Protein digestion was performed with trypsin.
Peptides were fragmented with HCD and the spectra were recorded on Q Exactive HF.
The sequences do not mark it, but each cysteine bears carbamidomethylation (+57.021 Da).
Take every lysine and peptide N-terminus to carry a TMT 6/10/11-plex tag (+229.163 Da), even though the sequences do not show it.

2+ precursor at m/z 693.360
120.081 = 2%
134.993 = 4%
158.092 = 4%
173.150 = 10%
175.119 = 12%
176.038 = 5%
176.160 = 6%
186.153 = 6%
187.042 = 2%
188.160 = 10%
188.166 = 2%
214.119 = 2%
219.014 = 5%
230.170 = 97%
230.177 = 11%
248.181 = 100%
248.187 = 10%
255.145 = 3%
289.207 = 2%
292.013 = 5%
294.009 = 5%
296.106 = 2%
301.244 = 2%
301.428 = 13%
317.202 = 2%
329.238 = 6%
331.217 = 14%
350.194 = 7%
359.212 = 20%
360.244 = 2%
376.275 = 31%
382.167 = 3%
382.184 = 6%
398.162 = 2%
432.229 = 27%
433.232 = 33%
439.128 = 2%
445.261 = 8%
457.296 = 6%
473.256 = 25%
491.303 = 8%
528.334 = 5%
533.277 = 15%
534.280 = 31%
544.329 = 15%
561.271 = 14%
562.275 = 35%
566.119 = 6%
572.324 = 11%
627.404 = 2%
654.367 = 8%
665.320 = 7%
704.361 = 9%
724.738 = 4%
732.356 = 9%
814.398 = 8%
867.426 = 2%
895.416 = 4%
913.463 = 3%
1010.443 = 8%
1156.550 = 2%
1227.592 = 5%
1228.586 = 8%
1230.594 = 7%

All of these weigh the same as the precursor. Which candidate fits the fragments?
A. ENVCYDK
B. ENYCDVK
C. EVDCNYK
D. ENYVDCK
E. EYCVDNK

A, sequence ENVCYDK. Count of matched b and y ions: 11 for A, 5 for B, 3 for C, 5 for D and 3 for E.

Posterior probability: 0.99
Matched peaks:
m/z 230.170: tag ion
m/z 331.217: a1
m/z 359.212: b1
m/z 376.275: y1
m/z 439.128: int CYD
m/z 445.261: a2
m/z 473.256: b2
m/z 491.303: y2
m/z 544.329: a3
m/z 572.324: b3
m/z 654.367: y3
m/z 704.361: a4
m/z 732.356: b4
m/z 814.398: y4
m/z 867.426: a5
m/z 895.416: b5
m/z 913.463: y5
m/z 1010.443: b6